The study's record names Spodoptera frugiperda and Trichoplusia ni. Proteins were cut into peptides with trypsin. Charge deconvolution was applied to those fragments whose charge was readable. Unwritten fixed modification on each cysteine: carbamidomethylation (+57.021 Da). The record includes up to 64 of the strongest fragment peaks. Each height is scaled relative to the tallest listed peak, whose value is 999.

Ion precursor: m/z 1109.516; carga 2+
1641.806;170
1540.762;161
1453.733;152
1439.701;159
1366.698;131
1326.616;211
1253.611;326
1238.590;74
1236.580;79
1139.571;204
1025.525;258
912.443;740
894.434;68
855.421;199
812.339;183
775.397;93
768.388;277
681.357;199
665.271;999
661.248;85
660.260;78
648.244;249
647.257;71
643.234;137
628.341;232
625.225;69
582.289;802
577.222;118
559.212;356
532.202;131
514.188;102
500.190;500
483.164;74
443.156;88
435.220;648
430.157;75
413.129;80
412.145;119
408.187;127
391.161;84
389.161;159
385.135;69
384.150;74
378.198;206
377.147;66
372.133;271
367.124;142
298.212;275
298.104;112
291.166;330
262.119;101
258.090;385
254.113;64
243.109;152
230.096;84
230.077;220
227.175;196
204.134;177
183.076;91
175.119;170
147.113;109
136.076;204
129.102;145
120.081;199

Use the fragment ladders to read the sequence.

The precursor, m/z 1109.516 with charge state 2+, has neutral mass 2217.017 Da.

y series read C-terminus first; origin at water plus a proton (19.018):
y1 147.113: +128.095 = K
y2 204.134: +57.021 = G
y3 291.166: +87.032 = S
y4 378.198: +87.032 = S
y5 435.220: +57.022 = G
y6 582.289: +147.069 = F
y7 681.357: +99.068 = V
y8 768.388: +87.031 = S
y9 855.421: +87.033 = S
y10 912.443: +57.022 = G
y11 1025.525: +113.082 = L/I
y12 1139.571: +114.046 = N
y13 1253.611: +114.040 = N
y14 1366.698: +113.087 = L/I
y15 1453.733: +87.035 = S
y16 1540.762: +87.029 = S
y17 1641.806: +101.044 = T
Gap from the last y ion to MH+: 576.22 = unidentified residues

We read the b series from the N-terminus, starting from a proton (1.007):
b ion 430.157: +429.150 = unidentified residues
b ion 577.222: +147.065 = F

Together the steps give [429.150 Da]FTSSLNNLGSSVFGSSGK, with each open stretch written as its mass. Leu and Ile weigh the same, so both are written L.

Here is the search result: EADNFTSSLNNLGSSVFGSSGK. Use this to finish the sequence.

EADN weighs 429.150, for the gap of 429.150.
Calculated mass 2217.019 Da; observed 2217.017 Da.

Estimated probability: 99%
Annotated peaks: y1 = 147.113 | y2 = 204.134 | y3 = 291.166 | y4 = 378.198 | y5 = 435.220 | y6 = 582.289 | y7 = 681.357 | y8 = 768.388 | y9 = 855.421 | y10 = 912.443 | y11 = 1025.525 | y12 = 1139.571 | y13 = 1253.611 | y14 = 1366.698 | y15 = 1453.733 | y16 = 1540.762 | y17 = 1641.806 | b4 = 430.157 | b5 = 577.222 | y1-H2O = 129.102 | y10-H2O = 894.434 | y13-NH3 = 1236.580 | b2-H2O = 183.076 | b3-H2O = 298.104 | b4-H2O = 412.145 | b4-NH3 = 413.129 | b5-H2O = 559.212 | b6-H2O = 660.260 | b6-NH3 = 661.248 | internal DN = 230.077 | internal NF = 262.119 | internal DNF = 377.147 | imm F = 120.081